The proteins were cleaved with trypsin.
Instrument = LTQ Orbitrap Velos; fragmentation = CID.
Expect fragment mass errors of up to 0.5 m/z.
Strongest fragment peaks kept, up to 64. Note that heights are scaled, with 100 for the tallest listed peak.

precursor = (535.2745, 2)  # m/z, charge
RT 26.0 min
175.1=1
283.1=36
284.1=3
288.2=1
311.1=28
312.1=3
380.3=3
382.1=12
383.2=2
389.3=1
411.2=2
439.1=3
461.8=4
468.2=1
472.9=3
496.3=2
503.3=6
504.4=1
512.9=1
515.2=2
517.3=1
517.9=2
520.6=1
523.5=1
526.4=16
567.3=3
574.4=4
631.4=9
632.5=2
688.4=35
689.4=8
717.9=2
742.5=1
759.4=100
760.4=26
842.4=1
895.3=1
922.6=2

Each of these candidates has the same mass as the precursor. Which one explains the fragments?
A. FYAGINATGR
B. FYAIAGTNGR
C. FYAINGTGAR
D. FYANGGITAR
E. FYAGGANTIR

It is E, FYAGGANTIR. Matched b and y ions by option: 12 for A, 11 for B, 10 for C, 12 for D and 17 for E.

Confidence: very high, 99%
Annotated peaks:
m/z 175.1: y1
m/z 283.1: a2
m/z 288.2: y2
m/z 311.1: b2
m/z 380.3: y8++
m/z 382.1: b3
m/z 383.2: b3 M+1
m/z 389.3: y3
m/z 439.1: b4
m/z 461.8: y9++
m/z 496.3: b5
m/z 503.3: y4
m/z 504.4: y4 M+1
m/z 526.4: precursor-H2O++
m/z 567.3: b6
m/z 574.4: y5
m/z 631.4: y6
m/z 632.5: y6 M+1
m/z 688.4: y7
m/z 689.4: y7 M+1
m/z 759.4: y8
m/z 760.4: y8 M+1
m/z 922.6: y9